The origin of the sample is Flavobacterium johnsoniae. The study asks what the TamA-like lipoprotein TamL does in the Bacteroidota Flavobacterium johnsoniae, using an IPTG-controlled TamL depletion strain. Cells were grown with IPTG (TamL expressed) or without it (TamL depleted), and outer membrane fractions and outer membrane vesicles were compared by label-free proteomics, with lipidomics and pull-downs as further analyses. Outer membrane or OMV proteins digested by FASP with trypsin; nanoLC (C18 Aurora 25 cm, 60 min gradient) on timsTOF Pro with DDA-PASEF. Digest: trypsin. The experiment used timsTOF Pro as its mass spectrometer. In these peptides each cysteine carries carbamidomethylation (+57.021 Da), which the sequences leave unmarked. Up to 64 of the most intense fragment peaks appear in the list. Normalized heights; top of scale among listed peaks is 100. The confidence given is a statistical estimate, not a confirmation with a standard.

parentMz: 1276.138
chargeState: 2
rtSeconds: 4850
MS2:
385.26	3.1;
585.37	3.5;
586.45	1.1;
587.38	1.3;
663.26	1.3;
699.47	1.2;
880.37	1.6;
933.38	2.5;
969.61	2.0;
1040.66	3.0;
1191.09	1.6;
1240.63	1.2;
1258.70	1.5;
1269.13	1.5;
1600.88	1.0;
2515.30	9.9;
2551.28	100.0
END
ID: ATGTDTDAFAYSN(-nh3)GGVASALISLPLR
Certainty: 0.35
Also possible: another sequence or form (0.65)
Precursor neutral mass: 2550.261 Da
Peaks accounted for:
2551.28: parent
585.37: y_5
385.26: y_3
1040.66: y_10
969.61: y_9
880.37: b_9
1240.63: y_25++
1600.88: y_16